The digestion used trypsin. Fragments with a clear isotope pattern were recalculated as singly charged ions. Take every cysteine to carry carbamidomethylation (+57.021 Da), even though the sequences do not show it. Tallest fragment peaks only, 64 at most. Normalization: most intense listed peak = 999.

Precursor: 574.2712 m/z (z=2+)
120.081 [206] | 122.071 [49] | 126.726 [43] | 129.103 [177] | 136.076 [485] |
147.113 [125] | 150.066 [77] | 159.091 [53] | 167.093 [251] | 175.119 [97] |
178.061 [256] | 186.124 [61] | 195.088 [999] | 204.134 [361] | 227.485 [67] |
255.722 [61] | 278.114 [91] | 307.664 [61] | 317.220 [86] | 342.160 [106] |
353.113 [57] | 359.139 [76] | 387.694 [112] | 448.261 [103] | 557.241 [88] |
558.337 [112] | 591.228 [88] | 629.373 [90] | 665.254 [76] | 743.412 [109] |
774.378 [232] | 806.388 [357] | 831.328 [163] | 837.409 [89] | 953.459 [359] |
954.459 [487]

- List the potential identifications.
  1) GHFGWDMLGK, 99%

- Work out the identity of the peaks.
  y1+ (147.11), y2+ (204.13), y3+ (317.22), y4+ (448.26), y7+ (806.39), y8+ (953.46), b2+ (195.09), b3+ (342.16), b7+ (831.33), y1-H2O+ (129.10), y2-H2O+ (186.12), a2+ (167.09), GWD internal (359.14), imm. F (120.08), imm. W (159.09)

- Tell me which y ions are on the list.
  y1, y2, y3, y4, y7 and y8.

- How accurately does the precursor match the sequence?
  Theoretical m/z = 574.2713, thus error = -0.2 ppm.

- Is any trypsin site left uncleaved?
  Zero.